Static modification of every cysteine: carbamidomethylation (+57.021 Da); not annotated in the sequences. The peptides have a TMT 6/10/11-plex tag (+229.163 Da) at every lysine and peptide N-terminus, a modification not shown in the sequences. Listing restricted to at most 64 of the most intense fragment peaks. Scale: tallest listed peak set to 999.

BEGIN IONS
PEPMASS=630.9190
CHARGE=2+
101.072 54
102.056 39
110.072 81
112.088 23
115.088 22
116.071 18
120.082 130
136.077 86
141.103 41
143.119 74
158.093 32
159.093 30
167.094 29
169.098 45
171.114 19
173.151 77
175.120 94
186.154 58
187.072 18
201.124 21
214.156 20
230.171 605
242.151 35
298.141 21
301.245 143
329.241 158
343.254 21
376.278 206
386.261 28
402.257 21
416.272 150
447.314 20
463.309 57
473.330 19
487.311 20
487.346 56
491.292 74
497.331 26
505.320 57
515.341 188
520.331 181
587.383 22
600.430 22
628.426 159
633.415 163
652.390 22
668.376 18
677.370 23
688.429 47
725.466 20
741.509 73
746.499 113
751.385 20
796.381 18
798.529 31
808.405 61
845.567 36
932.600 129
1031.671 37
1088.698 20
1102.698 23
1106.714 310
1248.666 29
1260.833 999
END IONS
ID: VSVILGSK [confident, 99%]
Molecular formula: C52[13C]8H107N11[15N]2O15 | Calculated mass: 1259.8219 Da | Intensity explained: 64% | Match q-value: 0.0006 | Protein match: Fructose-1,6-bisphosphatase class 1 1 (fbp1, Q0KCY0) | Residues: 314-321 | Neutral mass: 1259.823 Da | Stretches of unproven order: none
Peak identities:
y1: 376.278
y2: 463.309
y3: 520.331
y4: 633.415
y5: 746.499
y6: 845.567
y7: 932.600
b1: 329.241
b2: 416.272
b3: 515.341
b4: 628.426
b5: 741.509
b6: 798.529
b3-H2O: 497.331
a1: 301.245
a3: 487.346
a4: 600.430
prec: 1260.833
tag ion: 230.171

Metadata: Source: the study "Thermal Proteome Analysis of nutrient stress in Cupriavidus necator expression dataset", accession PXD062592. Organism of origin: Cupriavidus necator H16. Sample details: strain: H16; material: cells. Peptides were generated by digestion with trypsin. Spectra were acquired on Q Exactive. The peak lists were processed by MaxQuant, which moves fragments of known charge to their 1+ m/z.